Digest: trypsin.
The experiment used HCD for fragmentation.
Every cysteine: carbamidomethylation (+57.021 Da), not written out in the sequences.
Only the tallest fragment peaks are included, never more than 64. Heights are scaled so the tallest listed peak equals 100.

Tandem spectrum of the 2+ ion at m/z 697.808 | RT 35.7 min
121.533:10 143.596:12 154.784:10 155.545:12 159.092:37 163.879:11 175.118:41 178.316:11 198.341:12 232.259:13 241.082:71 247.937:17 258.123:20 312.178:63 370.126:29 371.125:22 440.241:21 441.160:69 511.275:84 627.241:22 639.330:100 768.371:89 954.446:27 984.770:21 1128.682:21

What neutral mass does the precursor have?
1393.601 Da, calculated as (m/z − 1.00728) × 2.

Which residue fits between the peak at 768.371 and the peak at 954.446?
gap=186.075; residue=tryptophan (W); residue mass=186.079

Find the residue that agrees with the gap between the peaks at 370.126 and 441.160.
The spacing of 71.034 matches alanine (A), whose residue mass is 71.037.

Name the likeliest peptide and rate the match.
[Gln->pyro-Glu]-QEEAWEQAQHR
Certainty: confident, 99%

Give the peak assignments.
imm W = 159.092; y1+ = 175.118; b2+ = 241.082; int AW = 258.123; y2+ = 312.178; b3+ = 370.126; y3+ = 440.241; b4+ = 441.160; y4+ = 511.275; b5+ = 627.241; y5+ = 639.330; y6+ = 768.371; y7+ = 954.446

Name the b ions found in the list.
b2, b3, b4 and b5.

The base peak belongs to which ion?
At m/z 639.330 the ion is y5+, which denotes the last 5 residues (QAQHR), charge 1+.

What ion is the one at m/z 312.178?
It is y2+ at m/z 312.178: the last 2 residues (HR), charge 1+.

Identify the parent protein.
Interleukin-9 receptor (IL9R, Q01113), residues 188 to 198.